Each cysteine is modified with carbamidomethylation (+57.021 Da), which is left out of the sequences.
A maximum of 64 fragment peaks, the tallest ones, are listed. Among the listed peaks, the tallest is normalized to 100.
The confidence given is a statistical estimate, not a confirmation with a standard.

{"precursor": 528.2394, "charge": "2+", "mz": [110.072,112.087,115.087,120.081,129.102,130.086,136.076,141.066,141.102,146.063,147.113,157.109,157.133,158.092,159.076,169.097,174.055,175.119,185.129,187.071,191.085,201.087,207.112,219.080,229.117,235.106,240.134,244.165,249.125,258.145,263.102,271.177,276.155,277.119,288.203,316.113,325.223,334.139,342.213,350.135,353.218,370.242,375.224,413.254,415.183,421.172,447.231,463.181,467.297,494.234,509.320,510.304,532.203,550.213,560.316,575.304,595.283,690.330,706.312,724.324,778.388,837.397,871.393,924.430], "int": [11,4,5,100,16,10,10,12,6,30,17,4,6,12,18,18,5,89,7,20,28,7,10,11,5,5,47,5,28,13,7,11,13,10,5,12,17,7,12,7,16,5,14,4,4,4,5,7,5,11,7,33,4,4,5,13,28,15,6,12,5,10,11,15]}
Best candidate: MSFDAEVEK, 0.99
Monoisotopic mass: 1054.4641 Da
Mass error: +0.1 ppm
Backbone bonds with an ion: 7 of 8
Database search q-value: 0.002
Measured neutral mass: 1054.464 Da
Explained peaks: F immonium (120.081); y1-18 (129.102); y1-17 (130.086); y1 (147.113); a2 (191.085); b2 (219.080); y2-18 (258.145); y2 (276.155); int. DAE (316.113); int. FDA (334.139); int. SFD (350.135); y3 (375.224); int. DAEV (415.183); int. SFDA (421.172); int. FDAE (463.181); y5 (575.304); y6 (690.330); y7 (837.397); y8 (924.430)

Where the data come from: Organisms in this study: Spodoptera frugiperda and Trichoplusia ni. The sample: strain: Sf21; material: cells; extract: tryptic peptides, high pH reversed-phase prefractionated; method: MaxQuant Andromeda peak list, HCD FTMS. Digestion: trypsin. Multiply charged fragments may be listed at their singly charged m/z, since the data were charge-deconvoluted.